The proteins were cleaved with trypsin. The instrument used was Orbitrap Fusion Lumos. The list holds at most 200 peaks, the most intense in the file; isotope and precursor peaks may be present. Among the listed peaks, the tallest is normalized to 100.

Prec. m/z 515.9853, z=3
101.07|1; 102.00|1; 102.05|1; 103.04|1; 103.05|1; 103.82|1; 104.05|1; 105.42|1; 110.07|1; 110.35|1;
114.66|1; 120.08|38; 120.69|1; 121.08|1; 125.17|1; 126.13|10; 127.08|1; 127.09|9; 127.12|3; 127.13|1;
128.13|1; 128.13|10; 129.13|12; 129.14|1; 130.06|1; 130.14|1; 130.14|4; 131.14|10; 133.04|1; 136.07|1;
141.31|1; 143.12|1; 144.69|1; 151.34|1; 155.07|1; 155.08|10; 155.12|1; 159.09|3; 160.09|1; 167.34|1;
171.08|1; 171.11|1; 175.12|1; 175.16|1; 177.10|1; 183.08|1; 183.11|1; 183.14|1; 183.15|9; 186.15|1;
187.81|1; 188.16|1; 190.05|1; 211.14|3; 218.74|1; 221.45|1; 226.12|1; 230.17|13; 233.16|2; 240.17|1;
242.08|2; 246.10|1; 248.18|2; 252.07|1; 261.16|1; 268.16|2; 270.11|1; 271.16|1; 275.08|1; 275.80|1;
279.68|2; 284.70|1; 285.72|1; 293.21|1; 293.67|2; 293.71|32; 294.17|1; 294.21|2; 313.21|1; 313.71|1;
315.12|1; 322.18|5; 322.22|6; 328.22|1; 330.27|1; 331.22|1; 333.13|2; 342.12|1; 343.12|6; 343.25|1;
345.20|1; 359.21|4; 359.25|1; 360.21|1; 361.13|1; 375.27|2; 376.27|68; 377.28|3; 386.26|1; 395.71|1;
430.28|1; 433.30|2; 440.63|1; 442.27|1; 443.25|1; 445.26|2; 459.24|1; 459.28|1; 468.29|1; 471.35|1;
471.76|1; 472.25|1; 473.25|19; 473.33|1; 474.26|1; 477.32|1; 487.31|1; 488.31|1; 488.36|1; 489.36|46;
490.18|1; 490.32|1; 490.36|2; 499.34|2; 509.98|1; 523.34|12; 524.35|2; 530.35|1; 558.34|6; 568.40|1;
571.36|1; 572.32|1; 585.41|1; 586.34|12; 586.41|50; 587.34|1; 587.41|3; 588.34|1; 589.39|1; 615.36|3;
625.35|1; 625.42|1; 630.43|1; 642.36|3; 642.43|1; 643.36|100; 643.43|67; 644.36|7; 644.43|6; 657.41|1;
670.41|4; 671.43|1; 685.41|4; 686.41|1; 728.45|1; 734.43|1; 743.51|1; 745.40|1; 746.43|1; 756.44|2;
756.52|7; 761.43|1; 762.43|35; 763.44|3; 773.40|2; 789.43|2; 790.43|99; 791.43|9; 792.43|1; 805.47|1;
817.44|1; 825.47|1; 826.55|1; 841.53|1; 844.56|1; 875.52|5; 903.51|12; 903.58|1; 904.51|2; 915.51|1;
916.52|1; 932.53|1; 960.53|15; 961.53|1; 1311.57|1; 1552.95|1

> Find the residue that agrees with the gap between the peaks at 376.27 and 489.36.
That is a gap of 113.09, so it matches leucine or isoleucine (L/I) (residue mass 113.08).

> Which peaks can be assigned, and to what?
- y1 +K[TMT6plex], 376.27
- y2 +L, 489.36
- y3 +P, 586.41
- y3++, 293.71
- y4 +G, 643.43
- y4++, 322.22
- y5 +L, 756.52
- y6 +F, 903.58
- b1 +[TMT6plex]-E, 359.21
- b2 +N, 473.25
- b3 +L, 586.34
- b4 +G, 643.36
- b5 +F, 790.43
- b6 +L, 903.51
- b7 +G, 960.53
- y1-NH3, 359.25
- y2-H2O, 471.35
- y3-H2O, 568.40
- y4-H2O, 625.42
- y4-NH3++, 313.71
- b4-H2O, 625.35
- b5-NH3, 773.40
- a1, 331.22
- a2, 445.26
- a3, 558.34
- a4, 615.36
- a5, 762.43
- a6, 875.52
- a7, 932.53
- prec-H2O+++, 509.98
- internal GP-CO, 127.09
- internal LG-CO, 143.12
- internal GP, 155.08
- internal LG, 171.11
- internal PL-CO, 183.15
- internal PL, 211.14
- internal FL-CO, 233.16
- internal FL, 261.16
- internal LGP, 268.16
- immonium E, 102.05
- immonium F, 120.08
- whole tag, 230.17
- reporter, 126.13
- reporter, 127.12
- reporter, 127.13
- reporter, 128.13
- reporter, 128.13
- reporter, 129.13
- reporter, 129.14
- reporter, 130.14
- reporter, 130.14
- reporter, 131.14
- immonium F isotope, 121.08
- y3++ isotope, 294.21
- b1 isotope, 360.21
- y1 isotope, 377.28
- b2 isotope, 474.26
- y2 isotope, 490.36
- b3 isotope, 587.34
- y3 isotope, 587.41
- b3 2nd isotope, 588.34
- b4 isotope, 644.36
- y4 isotope, 644.43
- a5 isotope, 763.44
- b5 isotope, 791.43
- b5 2nd isotope, 792.43
- b6 isotope, 904.51
- b7 isotope, 961.53

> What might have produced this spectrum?
[TMT6plex]-ENLGFLGPLK[TMT6plex], probability 0.99

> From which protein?
Succinate--CoA ligase [ADP-forming] subunit beta, mitochondrial (SUCLG2, A0ABI7W6B3), residues 209 to 218.

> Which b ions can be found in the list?
b1, b2, b3, b4, b5, b6 and b7.